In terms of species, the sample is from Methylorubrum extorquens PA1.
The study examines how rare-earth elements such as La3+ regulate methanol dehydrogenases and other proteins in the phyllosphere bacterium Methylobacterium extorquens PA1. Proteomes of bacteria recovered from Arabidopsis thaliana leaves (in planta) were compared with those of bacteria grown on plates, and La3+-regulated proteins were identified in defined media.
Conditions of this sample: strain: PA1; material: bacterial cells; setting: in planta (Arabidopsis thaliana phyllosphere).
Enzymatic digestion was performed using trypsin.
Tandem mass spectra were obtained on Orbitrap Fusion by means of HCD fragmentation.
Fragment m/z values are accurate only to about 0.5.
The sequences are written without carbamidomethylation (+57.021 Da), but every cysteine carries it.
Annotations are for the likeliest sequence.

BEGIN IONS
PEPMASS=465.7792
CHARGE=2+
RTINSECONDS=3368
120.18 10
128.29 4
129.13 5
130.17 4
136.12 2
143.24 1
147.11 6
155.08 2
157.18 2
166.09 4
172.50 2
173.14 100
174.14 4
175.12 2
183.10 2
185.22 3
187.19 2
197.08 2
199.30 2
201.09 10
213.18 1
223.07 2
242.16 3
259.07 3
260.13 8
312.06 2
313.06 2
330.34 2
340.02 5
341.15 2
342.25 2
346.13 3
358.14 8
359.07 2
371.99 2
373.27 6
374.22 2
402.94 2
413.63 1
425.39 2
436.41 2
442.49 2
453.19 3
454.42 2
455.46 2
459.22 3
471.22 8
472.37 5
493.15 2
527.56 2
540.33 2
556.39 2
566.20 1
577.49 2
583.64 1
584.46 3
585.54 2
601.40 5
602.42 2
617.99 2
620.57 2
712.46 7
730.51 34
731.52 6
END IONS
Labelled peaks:
| m/z | ion |
|---|---|
| 129.13 | y1-H2O |
| 147.11 | y1 |
| 173.14 | a2 |
| 201.09 | b2 |
| 242.16 | y2-H2O |
| 260.13 | y2 |
| 312.06 | b3-H2O |
| 373.27 | y3 |
| 374.22 | y3 isotope |
| 459.22 | b4 |
| 584.46 | y5-NH3 |
| 601.40 | y5 |
| 602.42 | y5 isotope |
| 712.46 | y6-H2O |
| 730.51 | y6 |
| 731.52 | y6 isotope |
Candidate: SIEEVLLK
Certainty: 99%
Modifications: none
Precursor error: +0.5 ppm
Matched intensity: 61%
Cleavages seen: 6 of 7
Source protein: Ribonuclease E (rne, A0AAX3WBP7)
Protein positions: 694-701
Precursor neutral mass: 929.544 Da